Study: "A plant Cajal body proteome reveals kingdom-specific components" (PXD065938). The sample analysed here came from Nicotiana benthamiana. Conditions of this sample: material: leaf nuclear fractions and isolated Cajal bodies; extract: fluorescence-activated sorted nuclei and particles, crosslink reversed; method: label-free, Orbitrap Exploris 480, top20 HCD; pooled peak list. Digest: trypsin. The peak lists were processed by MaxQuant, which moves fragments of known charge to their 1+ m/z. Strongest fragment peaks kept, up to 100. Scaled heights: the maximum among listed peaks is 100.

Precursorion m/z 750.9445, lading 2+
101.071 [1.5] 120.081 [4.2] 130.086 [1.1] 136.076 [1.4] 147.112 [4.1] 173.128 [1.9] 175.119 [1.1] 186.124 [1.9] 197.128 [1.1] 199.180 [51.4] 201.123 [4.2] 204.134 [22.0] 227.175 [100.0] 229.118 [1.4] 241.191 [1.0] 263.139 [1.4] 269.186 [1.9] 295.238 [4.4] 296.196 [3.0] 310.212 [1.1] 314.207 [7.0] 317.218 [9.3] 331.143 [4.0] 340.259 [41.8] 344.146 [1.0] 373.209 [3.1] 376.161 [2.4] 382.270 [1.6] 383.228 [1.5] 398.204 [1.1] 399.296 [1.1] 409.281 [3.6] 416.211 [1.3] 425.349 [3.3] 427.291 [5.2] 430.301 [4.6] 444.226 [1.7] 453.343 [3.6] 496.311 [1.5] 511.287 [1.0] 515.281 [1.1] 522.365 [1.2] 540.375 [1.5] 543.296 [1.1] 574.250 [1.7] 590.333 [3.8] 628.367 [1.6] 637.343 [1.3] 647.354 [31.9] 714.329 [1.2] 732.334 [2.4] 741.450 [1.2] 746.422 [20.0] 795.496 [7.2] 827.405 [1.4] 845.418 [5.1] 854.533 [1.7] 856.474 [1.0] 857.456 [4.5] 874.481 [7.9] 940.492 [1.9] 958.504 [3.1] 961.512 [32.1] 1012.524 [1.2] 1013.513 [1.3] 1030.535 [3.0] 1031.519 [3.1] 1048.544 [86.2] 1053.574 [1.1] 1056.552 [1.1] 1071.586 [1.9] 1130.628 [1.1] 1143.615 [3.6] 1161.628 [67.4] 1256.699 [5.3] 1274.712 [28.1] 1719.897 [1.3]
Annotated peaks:
147.112: y1 +K
204.134: y2 +G
317.218: y3 +L
430.301: y4 +L
590.333: y5 +C[Carbamidomethyl]
647.354: y6 +G
746.422: y7 +V
874.481: y8 +Q
961.512: y9 +S
1048.544: y10 +S
1161.628: y11 +L
1274.712: y12 +I
227.175: b2 +LL
340.259: b3 +I
453.343: b4 +L
540.375: b5 +S
854.533: b8 +SQV
1071.586: b10 +GC[Carbamidomethyl]
130.086: y1-NH3
186.124: y2-H2O
857.456: y8-NH3
1030.535: y10-H2O
1031.519: y10-NH3
1143.615: y11-H2O
1256.699: y12-H2O
522.365: b5-H2O
1053.574: b10-H2O
199.180: a2
425.349: a4
173.128: LS-CO internal
201.123: LS internal
296.196: ILS-H2O internal
314.207: ILS internal
331.143: GC[Carbamidomethyl]L internal
416.211: LSSQ internal
427.291: LILS internal
444.226: GC[Carbamidomethyl]LL internal
101.071: immonium Q
ID: LLILSSQVGC[Carbamidomethyl]LLGK - firm
Molecular formula: C67H121N17O19S | Precursor error: -0.1 ppm | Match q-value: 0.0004 | Source protein: KH domain-containing protein At4g18375 (LOC107774425, A0A1S3YB46) | Protein positions: 179-192